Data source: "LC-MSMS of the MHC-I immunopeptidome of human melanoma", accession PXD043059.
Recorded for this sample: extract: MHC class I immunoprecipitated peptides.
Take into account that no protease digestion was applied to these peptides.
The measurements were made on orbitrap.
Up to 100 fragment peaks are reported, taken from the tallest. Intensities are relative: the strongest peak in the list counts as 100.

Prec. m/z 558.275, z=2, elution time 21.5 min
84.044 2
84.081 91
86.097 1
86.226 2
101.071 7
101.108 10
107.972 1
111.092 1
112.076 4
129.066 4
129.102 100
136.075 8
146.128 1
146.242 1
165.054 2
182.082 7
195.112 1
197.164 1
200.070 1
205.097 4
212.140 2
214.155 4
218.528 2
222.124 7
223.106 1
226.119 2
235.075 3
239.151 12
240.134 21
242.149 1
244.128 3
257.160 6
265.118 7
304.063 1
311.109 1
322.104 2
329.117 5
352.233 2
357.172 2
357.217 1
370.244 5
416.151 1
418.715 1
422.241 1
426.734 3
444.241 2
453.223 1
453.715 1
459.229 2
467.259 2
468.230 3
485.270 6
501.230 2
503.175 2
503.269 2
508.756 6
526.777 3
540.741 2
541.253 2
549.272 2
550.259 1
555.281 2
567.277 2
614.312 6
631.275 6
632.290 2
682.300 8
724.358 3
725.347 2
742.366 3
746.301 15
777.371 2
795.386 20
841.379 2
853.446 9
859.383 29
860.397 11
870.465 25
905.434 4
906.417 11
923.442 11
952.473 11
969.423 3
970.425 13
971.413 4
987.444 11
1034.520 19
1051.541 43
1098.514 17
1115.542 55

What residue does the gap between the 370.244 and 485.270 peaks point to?
The spacing of 115.026 matches aspartate (D), whose residue mass is 115.027.

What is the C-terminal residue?
Tyrosine, i.e. Y.

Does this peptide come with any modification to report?
Yes, the peptide has oxidation on M8.

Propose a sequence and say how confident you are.
KQIDKSSM(ox)Y, high, 99%

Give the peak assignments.
y1 (182.082) | y2 (329.117) | y3 (416.151) | y4 (503.175) | y5 (631.275) | y6 (746.301) | y7 (859.383) | y8 (987.444) | b2 (257.160) | b3 (370.244) | b4 (485.270) | y2-CH4SO (265.118) | y5-CH4SO (567.277) | y6-CH4SO (682.300) | y7-CH4SO (795.386) | y7-H2O (841.379) | y8-CH4SO (923.442) | y8-H2O (969.423) | y8-NH3 (970.425) | b2-H2O (239.151) | b2-NH3 (240.134) | b3-H2O (352.233) | b4-H2O (467.259) | b8-CH4SO (870.465) | b8-NH3++ (459.229) | a1 (101.108) | p-H2O++ (549.272) | p (1115.542) | internal-SSM(ox) (322.104) | internal-IDKS (444.241) | imm. Q-NH3 (84.044) | imm. K-NH3 (84.081) | imm. L/I (86.097) | imm. Q (101.071) | imm. Y (136.075)

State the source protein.
Cytochrome P450 4V2 (CYP4V2, Q6ZWL3), residues 116 to 124.

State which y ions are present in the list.
y1, y2, y3, y4, y5, y6, y7 and y8.

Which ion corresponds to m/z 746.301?
The signal at m/z 746.301 is annotated y6: the last 6 residues (DKSSMY), charge 1+.

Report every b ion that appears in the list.
b2, b3 and b4.